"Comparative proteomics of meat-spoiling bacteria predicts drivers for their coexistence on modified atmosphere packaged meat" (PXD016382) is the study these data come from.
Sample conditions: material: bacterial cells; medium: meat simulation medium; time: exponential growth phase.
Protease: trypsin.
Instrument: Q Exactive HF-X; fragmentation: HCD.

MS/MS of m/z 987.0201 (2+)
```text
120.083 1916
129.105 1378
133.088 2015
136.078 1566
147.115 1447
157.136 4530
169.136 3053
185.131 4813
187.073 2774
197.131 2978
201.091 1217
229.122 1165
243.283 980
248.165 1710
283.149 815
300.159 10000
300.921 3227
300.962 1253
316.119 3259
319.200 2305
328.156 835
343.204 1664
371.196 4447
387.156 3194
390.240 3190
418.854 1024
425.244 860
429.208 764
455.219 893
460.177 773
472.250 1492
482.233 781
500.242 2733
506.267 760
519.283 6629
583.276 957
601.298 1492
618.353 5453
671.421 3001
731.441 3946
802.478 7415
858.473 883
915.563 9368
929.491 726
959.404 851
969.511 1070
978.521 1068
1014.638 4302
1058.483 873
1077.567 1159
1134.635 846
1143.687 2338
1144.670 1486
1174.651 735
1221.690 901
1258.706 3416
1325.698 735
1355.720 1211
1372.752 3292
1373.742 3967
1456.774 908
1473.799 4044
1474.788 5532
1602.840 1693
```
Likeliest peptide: ALDAETNDEVIALVEAATK
Certainty: almost certain, 99%
PTMs: none
Molecular formula: C84H141N21O33
Explained intensity: 69%
Bonds covered: 17 of 18
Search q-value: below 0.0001
Protein: Phosphoenolpyruvate-protein phosphotransferase (ptsP, A0AB35G1P4)
Precursor neutral mass: 1972.026 Da
Order not shown by the fragments: A1-L2
Fragment annotation:
300.159 b3
915.563 y9
802.478 y8
519.283 y5
618.353 y6
185.131 b2
157.136 a2
371.196 b4
1014.638 y10
1473.799 y14
731.441 y7
1258.706 y12
1372.752 y13
316.119 internal-DAE
390.240 y4
187.073 internal-DA
500.242 b5
1143.687 y11
319.200 y3
248.165 y2
1602.840 y15
343.204 a4
472.250 a5
601.298 b6
147.115 y1
129.105 y1-H2O
201.091 internal-AE
1355.720 y13-NH3
229.122 internal-LD
583.276 b6-H2O
1456.774 y14-NH3
1058.483 b10
959.404 b9
482.233 b5-H2O
460.177 internal-ETND